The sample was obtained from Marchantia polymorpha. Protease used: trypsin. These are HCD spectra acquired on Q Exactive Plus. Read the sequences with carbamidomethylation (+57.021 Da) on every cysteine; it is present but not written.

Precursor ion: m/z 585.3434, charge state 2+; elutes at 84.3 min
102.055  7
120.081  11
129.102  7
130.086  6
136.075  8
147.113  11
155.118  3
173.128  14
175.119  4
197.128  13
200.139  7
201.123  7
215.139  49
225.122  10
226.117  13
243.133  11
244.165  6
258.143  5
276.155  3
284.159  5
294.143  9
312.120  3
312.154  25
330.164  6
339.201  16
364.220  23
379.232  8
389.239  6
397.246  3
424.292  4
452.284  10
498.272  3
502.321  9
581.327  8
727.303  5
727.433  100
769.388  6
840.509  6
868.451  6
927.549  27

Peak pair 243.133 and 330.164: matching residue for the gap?
The interval measures 87.031 and matches serine (S), residue mass 87.032.

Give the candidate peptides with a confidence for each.
ELSLPQLLEK
How sure: high

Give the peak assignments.
102.055 (a1); 129.102 (y1-18); 130.086 (y1-17); 147.113 (y1); 173.128 (internal LS-28); 201.123 (internal LS); 215.139 (a2); 225.122 (b2-18); 226.117 (internal PQ); 243.133 (b2); 258.143 (y2-18); 276.155 (y2); 312.154 (b3-18); 330.164 (b3); 339.201 (internal LPQ); 364.220 (y6^2); 389.239 (y3); 452.284 (internal LPQL); 502.321 (y4); 581.327 (internal PQLLE); 727.433 (y6); 840.509 (y7); 927.549 (y8)

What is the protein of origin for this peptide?
Probable RNA polymerase II nuclear localization protein SLC7A6OS (AXG93_59s1280, A0A176W3S5), residues 165 to 174.

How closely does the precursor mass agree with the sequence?
The error is +1.6 ppm relative to the theoretical m/z of 585.3424.

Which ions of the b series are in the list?
b2 and b3.

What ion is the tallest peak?
The ion at m/z 727.433 is y6, corresponding to the last 6 residues (PQLLEK), charge 1+.